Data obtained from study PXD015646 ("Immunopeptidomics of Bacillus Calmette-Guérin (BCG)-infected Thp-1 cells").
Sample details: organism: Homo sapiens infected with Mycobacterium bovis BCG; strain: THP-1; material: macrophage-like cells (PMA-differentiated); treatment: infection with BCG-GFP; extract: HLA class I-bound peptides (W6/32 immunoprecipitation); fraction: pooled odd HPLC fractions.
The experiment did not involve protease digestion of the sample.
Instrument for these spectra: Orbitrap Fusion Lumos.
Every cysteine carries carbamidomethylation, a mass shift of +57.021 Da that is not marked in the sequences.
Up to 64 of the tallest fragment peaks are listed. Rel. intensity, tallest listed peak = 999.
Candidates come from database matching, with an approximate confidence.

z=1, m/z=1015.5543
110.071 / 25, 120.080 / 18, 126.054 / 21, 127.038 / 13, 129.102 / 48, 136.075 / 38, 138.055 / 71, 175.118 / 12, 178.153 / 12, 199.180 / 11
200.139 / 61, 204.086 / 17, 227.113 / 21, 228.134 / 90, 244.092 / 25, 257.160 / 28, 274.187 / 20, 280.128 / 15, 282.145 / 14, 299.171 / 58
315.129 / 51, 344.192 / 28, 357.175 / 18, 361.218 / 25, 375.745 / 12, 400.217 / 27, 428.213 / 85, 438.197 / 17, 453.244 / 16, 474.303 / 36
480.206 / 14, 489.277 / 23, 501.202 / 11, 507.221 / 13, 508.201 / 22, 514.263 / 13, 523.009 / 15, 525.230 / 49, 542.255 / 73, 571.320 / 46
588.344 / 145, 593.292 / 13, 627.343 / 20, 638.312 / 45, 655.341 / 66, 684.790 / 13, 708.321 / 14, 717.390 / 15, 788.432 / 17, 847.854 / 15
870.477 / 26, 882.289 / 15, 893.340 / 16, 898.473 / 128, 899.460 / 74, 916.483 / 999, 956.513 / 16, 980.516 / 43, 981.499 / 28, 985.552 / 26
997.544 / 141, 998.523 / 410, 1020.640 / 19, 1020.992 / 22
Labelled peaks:
200.14,a2
228.13,b2
244.09,internal-EN
274.19,y2
299.17,b3
315.13,internal-AEN
357.18,internal-ENI
361.22,y3
400.22,a4
428.21,b4
474.30,y4
514.26,a5
525.23,b5-NH3
542.26,b5
571.32,y5-NH3
588.34,y5
627.34,a6
638.31,b6-NH3
655.34,b6
717.39,y6
788.43,y7
870.48,a8
898.47,b8
997.54,precursor-H2O
998.52,precursor-NH3
Leading candidate: NLAENISRV (firm, 99%)
Modifications: none
Precursor mass error: +1.2 ppm
Bonds covered: 7 of 8
Neutral mass: 1014.547 Da